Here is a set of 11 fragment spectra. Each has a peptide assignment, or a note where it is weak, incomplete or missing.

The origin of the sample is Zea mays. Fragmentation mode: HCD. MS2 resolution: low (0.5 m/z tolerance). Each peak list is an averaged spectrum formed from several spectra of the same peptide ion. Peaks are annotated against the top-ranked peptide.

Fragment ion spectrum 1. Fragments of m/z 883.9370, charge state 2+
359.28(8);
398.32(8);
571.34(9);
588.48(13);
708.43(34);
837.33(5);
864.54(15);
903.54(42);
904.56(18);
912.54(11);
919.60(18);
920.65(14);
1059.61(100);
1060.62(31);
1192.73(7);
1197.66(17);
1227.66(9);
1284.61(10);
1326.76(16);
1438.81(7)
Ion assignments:
y11 1059.61
y9 903.54
b6 708.43
y11 isotope 1060.62
y9 isotope 904.56
b8 864.54
y6 588.48
b5 571.34
y3 359.28
y14 1438.81
Top candidate: AQEIEHGVADEASAIAR, 0.90
PTMs: none; Monoisotopic mass: 1765.8595 Da; Share of listed intensity explained: 71%

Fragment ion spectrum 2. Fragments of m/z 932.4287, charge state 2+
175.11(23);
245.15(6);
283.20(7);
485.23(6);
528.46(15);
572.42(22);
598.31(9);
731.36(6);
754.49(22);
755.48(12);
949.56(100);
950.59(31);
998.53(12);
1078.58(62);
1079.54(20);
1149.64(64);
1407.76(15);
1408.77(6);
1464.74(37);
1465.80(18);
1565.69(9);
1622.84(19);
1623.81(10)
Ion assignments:
y9 949.56
y11 1149.64
y10 1078.58
y14 1464.74
y9 isotope 950.59
y1 175.11
y5-H2O 572.42
y10 isotope 1079.54
y16 1622.84
y14 isotope 1465.80
y13 1407.76
y16 isotope 1623.81
y15 1565.69
y4-H2O 485.23
y2-NH3 245.15
y13 isotope 1408.77
Top candidate: AAVGTGEEAEGMNGSLQSR, 0.90
PTMs: none; Monoisotopic mass: 1862.8429 Da; Share of listed intensity explained: 85%; From protein: Protein WHAT'S THIS FACTOR 1, chloroplastic (WTF1, B6TTV8)

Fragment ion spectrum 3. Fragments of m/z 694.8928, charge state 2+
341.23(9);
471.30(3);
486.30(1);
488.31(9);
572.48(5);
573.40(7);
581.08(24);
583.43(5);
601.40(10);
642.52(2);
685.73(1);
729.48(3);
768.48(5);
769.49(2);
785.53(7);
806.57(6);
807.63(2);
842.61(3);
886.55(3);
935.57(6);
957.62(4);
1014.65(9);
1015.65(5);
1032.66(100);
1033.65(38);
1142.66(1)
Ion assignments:
y9 1032.66
y9 isotope 1033.65
y10++ 581.08
y9-H2O 1014.65
y7 806.57
y8 935.57
b5 583.43
b8 957.62
y7 isotope 807.63
y10-H2O 1142.66
Top candidate: DLKPENFLLATK, 0.90
PTMs: none; Monoisotopic mass: 1387.7711 Da; Share of listed intensity explained: 72%

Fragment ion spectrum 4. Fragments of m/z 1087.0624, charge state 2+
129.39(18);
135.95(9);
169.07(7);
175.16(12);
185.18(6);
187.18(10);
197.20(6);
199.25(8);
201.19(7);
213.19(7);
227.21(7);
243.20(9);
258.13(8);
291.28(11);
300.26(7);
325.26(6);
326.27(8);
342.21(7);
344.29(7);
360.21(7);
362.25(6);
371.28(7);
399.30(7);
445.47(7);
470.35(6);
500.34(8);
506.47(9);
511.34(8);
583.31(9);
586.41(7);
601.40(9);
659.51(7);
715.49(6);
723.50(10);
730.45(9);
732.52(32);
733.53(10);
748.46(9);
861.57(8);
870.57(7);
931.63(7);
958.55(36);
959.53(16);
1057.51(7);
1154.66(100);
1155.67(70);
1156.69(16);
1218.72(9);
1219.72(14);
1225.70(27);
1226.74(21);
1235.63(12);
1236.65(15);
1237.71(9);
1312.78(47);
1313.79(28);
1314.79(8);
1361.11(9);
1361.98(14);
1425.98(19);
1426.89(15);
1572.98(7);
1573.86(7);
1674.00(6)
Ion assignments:
y10 1154.66
y10 isotope 1155.67
y12 1312.78
y8 958.55
y6 732.52
y12 isotope 1313.79
y11 1225.70
y11 isotope 1226.74
y13 1425.98
y8 isotope 959.53
y13 isotope 1426.89
y1 175.16
y6 isotope 733.53
b7-H2O 730.45
b7 748.46
b6-H2O 583.31
y4 506.47
b6 601.40
b5 500.34
y7 or b8 861.57
b3 258.13
y14 isotope 1573.86
b4 371.28
y14 1572.98
y9 1057.51
y6-NH3 715.49
y15 1674.00
Top candidate: AGELETFLSAPVPEPELFAR, 0.99
PTMs: none; Monoisotopic mass: 2172.1103 Da; Share of listed intensity explained: 62%

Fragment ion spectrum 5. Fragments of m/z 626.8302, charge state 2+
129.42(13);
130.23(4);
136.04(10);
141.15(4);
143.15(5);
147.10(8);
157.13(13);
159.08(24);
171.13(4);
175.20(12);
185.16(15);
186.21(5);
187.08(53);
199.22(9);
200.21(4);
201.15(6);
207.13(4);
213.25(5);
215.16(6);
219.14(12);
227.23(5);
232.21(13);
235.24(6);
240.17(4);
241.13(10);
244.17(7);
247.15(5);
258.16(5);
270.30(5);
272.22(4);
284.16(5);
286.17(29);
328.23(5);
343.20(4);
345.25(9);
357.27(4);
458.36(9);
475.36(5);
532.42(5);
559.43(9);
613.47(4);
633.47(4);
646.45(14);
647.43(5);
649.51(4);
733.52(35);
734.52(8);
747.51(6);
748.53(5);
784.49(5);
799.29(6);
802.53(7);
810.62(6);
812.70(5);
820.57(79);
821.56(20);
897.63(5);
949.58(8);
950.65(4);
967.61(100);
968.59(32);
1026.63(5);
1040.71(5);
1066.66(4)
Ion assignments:
y9 967.61
y8 820.57
b2 187.08
y7 733.52
y9 isotope 968.59
b3 286.17
a2 159.08
y8 isotope 821.56
y6 646.45
y2 232.21
y1-H2O 157.13
y1 175.20
y3 345.25
y4 458.36
y5 559.43
y9-H2O 949.58
y7 isotope 734.52
y8-H2O 802.53
y2-NH3 215.16
a3 258.16
y3-NH3 328.23
y6 isotope 647.43
y10 1066.66
Top candidate: DAVFSSSTLLGR, 0.99
PTMs: none; Monoisotopic mass: 1251.6459 Da; Share of listed intensity explained: 67%

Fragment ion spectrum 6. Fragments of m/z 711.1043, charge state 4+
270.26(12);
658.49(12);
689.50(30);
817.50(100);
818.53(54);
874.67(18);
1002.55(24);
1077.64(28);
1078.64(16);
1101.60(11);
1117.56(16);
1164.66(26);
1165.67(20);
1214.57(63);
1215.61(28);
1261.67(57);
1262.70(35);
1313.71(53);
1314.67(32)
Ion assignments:
y6 817.50
y10 1261.67
y6 isotope 818.53
y10 isotope 1262.70
y8 1077.64
y9 1164.66
y9 isotope 1165.67
y8 isotope 1078.64
y16-H2O+++ 658.49
Top candidate: APVPDGDAQVRYPDVPSFLEYVHNR, 0.60

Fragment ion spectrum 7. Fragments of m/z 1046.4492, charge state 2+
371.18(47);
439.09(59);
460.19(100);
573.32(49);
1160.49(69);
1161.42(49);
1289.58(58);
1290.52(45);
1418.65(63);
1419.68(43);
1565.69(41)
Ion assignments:
y4 460.19
y10 1160.49
y12 1418.65
b4-NH3 439.09
y11 1289.58
y10 isotope 1161.42
y5 573.32
y3-H2O 371.18
y11 isotope 1290.52
y12 isotope 1419.68
y13 1565.69
Top candidate: DNPEAM[Oxidation]EEDEVDEIAEIK, 0.90
PTMs: oxidation on M6; Monoisotopic mass: 2090.8838 Da; Share of listed intensity explained: 100%

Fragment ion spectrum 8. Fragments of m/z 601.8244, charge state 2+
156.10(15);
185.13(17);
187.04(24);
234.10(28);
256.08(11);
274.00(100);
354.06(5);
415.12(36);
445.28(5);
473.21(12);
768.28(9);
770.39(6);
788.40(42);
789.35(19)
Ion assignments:
a2 274.00
y8 788.40
b3 415.12
y2 234.10
y8 isotope 789.35
y8-H2O 770.39
Top candidate: DWLIASSVPSK, 0.60

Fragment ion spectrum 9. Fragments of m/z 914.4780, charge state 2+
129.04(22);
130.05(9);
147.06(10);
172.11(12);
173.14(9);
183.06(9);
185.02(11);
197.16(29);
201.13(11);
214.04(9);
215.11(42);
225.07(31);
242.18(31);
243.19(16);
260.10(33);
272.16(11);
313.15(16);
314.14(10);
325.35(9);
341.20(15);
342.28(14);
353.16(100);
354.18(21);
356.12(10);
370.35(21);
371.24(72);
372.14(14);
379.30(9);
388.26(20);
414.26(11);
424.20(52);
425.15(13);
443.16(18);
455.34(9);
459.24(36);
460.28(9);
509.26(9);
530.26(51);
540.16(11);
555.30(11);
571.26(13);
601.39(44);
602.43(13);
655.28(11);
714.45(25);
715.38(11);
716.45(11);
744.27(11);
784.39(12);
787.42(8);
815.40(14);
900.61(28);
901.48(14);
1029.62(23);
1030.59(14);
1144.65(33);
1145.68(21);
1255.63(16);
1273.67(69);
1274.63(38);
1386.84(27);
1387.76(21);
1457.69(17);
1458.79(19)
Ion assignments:
b3-H2O 353.16
b3 371.24
y11 1273.67
b4-H2O 424.20
y5 530.26
y6 601.39
a2 215.11
y11 isotope 1274.63
y4 459.24
y10 1144.65
y2 260.10
b2-H2O 225.07
y2-H2O 242.18
y8 900.61
y12 1386.84
y7 714.45
y9 1029.62
y1-H2O 129.04
y10 isotope 1145.68
y3-H2O 370.35
y12 isotope 1387.76
y3 388.26
y13 isotope 1458.79
y13 1457.69
y11-H2O 1255.63
b3 isotope 372.14
y9 isotope 1030.59
y8 isotope 901.48
y6 isotope 602.43
b5 555.30
a4 414.26
y7 isotope 715.38
y1 147.06
y4 isotope 460.28
Top candidate: ELQAIEDEWLAAAQLK, 0.99
PTMs: none; Monoisotopic mass: 1826.9414 Da; Share of listed intensity explained: 73%

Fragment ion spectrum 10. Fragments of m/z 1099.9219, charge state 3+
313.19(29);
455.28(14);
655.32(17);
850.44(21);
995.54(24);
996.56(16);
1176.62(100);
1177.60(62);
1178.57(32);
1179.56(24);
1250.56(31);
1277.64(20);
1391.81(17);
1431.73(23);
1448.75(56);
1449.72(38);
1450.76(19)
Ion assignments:
y10 1176.62
y10 isotope 1177.60
y13 1448.75
y13 isotope 1449.72
b4 313.19
b11 995.54
y13-NH3 1431.73
y11 1277.64
b8 655.32
y12 1391.81
b11 isotope 996.56
Top candidate: AVAAEVGGLNIANDVTQLIGNTPMVYLNNVVK, 0.60

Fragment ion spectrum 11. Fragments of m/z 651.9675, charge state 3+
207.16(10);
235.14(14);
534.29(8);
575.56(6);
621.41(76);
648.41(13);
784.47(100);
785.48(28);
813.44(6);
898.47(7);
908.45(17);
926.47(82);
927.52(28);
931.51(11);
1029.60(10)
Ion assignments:
y7 784.47
b8 926.47
y6 621.41
b8 isotope 927.52
y7 isotope 785.48
b8-H2O 908.45
y8 931.51
a8 898.47
Top candidate: DLFPHDSNPFYAGFGNR, 0.90
PTMs: none; Monoisotopic mass: 1952.8806 Da; Share of listed intensity explained: 84%